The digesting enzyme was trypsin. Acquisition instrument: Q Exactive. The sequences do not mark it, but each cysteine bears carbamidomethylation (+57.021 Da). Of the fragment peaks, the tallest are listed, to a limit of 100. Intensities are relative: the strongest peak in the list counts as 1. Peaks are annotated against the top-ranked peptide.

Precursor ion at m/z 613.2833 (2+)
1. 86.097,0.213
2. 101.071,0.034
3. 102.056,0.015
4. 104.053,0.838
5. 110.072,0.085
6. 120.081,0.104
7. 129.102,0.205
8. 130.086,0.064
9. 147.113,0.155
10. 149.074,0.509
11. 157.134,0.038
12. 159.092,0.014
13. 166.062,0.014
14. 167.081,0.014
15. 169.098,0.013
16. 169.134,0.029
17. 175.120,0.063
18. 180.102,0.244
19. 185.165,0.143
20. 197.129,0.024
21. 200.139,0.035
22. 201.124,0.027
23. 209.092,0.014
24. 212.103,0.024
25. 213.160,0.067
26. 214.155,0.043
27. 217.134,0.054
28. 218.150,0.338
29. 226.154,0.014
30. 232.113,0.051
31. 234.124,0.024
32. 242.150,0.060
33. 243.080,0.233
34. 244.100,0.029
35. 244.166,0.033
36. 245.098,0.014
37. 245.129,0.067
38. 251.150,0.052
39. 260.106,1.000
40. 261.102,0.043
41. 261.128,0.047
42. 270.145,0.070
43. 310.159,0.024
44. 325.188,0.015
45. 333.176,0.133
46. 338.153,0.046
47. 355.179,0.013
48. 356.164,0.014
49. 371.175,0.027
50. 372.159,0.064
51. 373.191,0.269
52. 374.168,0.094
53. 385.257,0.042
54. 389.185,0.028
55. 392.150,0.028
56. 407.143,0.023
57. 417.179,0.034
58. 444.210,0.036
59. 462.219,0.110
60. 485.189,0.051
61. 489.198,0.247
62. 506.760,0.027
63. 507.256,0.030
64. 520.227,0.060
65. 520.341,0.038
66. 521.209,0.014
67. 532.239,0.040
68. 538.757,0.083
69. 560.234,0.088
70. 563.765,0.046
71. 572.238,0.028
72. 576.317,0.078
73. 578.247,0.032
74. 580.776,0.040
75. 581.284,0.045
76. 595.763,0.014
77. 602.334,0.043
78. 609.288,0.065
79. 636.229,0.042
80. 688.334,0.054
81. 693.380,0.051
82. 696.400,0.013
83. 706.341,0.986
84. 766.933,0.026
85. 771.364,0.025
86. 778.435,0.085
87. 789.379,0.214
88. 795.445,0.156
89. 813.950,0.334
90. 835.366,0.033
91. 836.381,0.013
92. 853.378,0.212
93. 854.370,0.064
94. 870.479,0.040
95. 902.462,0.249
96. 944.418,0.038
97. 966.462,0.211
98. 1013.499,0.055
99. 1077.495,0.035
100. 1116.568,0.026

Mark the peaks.
86.10: immonium L/I
101.07: immonium Q
102.06: immonium E
104.05: immonium M
120.08: immonium F
129.10: y1-H2O
130.09: y1-NH3
147.11: y1
200.14: y2-H2O
201.12: y2-NH3
214.16: internal QI-CO
217.13: internal PF-CO
218.15: y2
232.11: a2
242.15: internal QI
243.08: b2-NH3
245.13: internal PF
260.11: b2
261.13: internal IM(+15.99)
333.18: y3
355.18: b3-H2O
356.16: b3-NH3
373.19: b3
389.19: internal QIM(+15.99)
444.21: y4-H2O
462.22: y4
489.20: internal PFED
520.23: b4
521.21: internal M(+15.99)PFE
538.76: y9-H2O(2+)
560.23: internal PFEDA
581.28: precursor-CH4SO(2+)
609.29: y5
688.33: y6-H2O
706.34: y6
789.38: y7-CH4SO
835.37: y7-H2O
853.38: y7
902.46: y8-CH4SO
944.42: b8-CH4SO
966.46: y8
1077.50: y9-NH3

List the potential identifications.
MQIM(+15.99)PFEDAK - near certain

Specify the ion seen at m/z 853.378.
m/z 853.378 is identified as y7, representing the last 7 residues (MPFEDAK), charge 1+.

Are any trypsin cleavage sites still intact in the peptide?
No.